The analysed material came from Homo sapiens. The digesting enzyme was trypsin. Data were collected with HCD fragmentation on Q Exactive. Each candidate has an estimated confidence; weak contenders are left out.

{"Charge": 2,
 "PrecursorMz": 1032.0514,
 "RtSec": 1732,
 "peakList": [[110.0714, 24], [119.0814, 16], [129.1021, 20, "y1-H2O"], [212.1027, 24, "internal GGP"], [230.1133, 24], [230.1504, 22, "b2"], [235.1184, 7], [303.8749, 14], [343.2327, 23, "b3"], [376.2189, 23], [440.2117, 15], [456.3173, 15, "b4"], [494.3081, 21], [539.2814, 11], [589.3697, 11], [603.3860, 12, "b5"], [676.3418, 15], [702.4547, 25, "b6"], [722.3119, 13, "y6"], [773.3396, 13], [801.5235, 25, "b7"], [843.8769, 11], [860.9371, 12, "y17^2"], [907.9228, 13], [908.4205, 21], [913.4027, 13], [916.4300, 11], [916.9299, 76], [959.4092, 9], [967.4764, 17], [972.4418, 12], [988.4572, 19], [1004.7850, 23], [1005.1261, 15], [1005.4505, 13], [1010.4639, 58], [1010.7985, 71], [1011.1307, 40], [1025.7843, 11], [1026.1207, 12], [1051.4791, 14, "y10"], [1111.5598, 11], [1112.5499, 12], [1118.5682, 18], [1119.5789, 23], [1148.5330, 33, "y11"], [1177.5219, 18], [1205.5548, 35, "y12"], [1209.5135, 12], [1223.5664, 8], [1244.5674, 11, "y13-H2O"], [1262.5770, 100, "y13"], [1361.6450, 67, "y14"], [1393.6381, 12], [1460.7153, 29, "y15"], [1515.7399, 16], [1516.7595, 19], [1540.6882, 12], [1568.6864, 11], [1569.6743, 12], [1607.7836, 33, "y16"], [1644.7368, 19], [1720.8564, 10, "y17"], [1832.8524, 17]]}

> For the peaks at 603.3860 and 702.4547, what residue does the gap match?
With a residue mass of 99.0684, valine (V) matches the gap of 99.0687.

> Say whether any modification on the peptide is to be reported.
Yes. Modification(s): carbamidomethylation on C18.

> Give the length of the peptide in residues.
20 amino acid residues.

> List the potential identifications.
#1 TKIIFVVGGPGSGKGTQC(cam)EK (firm)

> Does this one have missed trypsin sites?
Cleavage did not occur after K2 and K14; the total is 2.

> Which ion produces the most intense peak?
The peak at m/z 1262.5770 belongs to y13, i.e. the last 13 residues (GGPGSGKGTQCEK), charge 1+.

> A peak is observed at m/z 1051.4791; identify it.
Peak at m/z 1051.4791, assigned y10: the last 10 residues (GSGKGTQCEK), charge 1+.

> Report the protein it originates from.
Adenylate kinase isoenzyme 1 (AK1, P00568), residues 8 to 27.